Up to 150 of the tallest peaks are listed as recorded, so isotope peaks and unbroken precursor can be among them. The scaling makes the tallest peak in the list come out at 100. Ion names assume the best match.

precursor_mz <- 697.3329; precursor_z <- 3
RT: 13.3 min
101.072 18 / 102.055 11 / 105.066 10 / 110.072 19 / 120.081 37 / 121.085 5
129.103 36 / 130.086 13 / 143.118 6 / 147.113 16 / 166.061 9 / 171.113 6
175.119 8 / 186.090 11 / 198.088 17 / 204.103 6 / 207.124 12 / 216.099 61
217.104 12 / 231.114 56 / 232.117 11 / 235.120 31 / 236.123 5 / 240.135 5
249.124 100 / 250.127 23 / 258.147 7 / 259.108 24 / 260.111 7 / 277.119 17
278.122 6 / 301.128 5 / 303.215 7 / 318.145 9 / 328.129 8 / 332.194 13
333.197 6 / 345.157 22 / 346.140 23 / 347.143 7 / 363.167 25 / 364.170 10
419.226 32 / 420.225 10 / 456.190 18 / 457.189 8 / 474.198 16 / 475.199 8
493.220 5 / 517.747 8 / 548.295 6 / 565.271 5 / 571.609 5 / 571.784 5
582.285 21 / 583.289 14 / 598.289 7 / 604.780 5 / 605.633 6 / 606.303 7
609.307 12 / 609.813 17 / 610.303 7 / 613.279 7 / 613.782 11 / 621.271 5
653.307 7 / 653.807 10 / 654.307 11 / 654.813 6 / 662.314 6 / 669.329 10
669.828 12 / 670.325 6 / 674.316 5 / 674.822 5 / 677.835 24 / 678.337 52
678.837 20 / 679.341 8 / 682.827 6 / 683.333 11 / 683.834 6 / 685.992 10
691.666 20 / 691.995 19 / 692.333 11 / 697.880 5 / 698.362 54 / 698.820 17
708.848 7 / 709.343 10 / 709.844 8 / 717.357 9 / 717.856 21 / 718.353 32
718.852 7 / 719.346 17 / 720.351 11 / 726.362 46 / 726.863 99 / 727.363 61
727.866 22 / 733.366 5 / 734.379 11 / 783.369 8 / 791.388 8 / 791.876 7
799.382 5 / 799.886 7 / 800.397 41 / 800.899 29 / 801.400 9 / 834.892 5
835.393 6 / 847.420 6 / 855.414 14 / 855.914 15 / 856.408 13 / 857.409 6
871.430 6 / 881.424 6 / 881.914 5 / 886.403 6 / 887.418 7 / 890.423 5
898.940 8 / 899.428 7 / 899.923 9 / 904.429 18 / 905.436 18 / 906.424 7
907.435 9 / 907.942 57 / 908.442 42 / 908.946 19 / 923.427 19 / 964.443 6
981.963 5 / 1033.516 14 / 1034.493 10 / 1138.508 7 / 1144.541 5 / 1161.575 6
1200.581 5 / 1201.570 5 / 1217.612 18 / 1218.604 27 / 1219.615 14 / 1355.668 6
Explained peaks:
ion	m/z
y_1 +K	147.113
y_3 +GQ	332.194
y_4 +S	419.226
y_5 +Y	582.285
y_6 +H	719.346
y_8 +GQ	904.429
y_11 +GQK	1217.612
y_11++	609.307
y_12++ +H	677.835
y_13++ +P	726.362
y_16++ +SQF	907.435
b_2 +EF	277.119
y_1-H2O	129.103
y_1-NH3	130.086
y_2-NH3	258.147
y_10-H2O++	571.784
y_11-NH3	1200.581
y_12-NH3++	669.329
y_13-H2O++	717.357
y_13-NH3++	717.856
y_14-NH3++	791.388
y_15-NH3++	855.414
b_2-H2O	259.108
b_3-H2O	346.140
b_4-H2O	474.198
b_5-H2O	621.271
b_11-NH3++	613.782
a_1	102.055
a_2	249.124
p-NH3+++	691.666
internal-FSQ-H2O	345.157
internal-FSQ	363.167
internal-PHGQK	548.295
imm(Q)	101.072
imm(H)	110.072
imm(F)	120.081
imm(F) isotope	121.085
a_2 isotope	250.127
b_2-H2O isotope	260.111
b_2 isotope	278.122
y_3 isotope	333.197
b_3-H2O isotope	347.143
internal-FSQ isotope	364.170
y_4 isotope	420.225
b_4-H2O isotope	475.199
y_5 isotope	583.289
y_11++ isotope	609.813
y_12-NH3++ isotope	669.828
y_12-NH3++ 2nd isotope	670.325
p-NH3+++ isotope	691.995
p-NH3+++ 2nd isotope	692.333
y_13-NH3++ isotope	718.353
y_13-NH3++ 2nd isotope	718.852
y_6 isotope	720.351
y_15-NH3++ isotope	855.914
y_15-NH3++ 2nd isotope	856.408
y_8 isotope	905.436
ID: EFSQFPHGQKGQHYSGQK
Confidence: 0.99
Mods: none
Formula: C93H132N28O28
Mass error: +0.1 ppm
Explained intensity: 43%
Neutral mass: 2088.977 Da
Peptide ends: one end was not made by the enzyme

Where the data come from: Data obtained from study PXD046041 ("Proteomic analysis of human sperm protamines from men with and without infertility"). Taxonomy: Homo sapiens. Sample conditions: material: sperm; extract: acid-extracted protamines, gel bands of protamine 1 and 2. The digesting enzyme was trypsin. Measured on Orbitrap Fusion Lumos.